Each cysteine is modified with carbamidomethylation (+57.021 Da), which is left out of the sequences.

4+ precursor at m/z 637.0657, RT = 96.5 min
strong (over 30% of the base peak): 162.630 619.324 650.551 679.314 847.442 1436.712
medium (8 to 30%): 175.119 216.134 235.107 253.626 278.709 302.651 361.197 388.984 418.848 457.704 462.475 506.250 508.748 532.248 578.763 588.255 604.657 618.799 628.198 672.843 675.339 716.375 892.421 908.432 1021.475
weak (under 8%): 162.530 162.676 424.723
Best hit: HRPDLIDFDSLSKENVFENNR, probability 99%
Mods: none; Intensity explained: 58%; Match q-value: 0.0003; Order not shown by the fragments: H1-D4, I6-D7, F8-D9, S12-K13, N15-V16, E18-N20
Assigned peaks:
| m/z | ion |
|---|---|
| 175.119 | y1 |
| 216.134 | int. SK |
| 253.626 | b4^2 |
| 506.250 | b4 |
| 532.248 | y4 |
| 618.799 | y10^2 |
| 619.324 | b5 |
| 675.339 | y11^2 |
| 679.314 | y5 |
| 847.442 | b7 |
| 892.421 | y7 |
| 1021.475 | y8 |
| 1436.712 | y12 |

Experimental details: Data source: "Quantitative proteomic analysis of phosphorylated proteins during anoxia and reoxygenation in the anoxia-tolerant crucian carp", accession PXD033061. In terms of species, the sample is from Carassius carassius. The sample: material: brain; extract: phosphopeptides (TiO2 enrichment). Enzyme: trypsin. The data come from Q Exactive.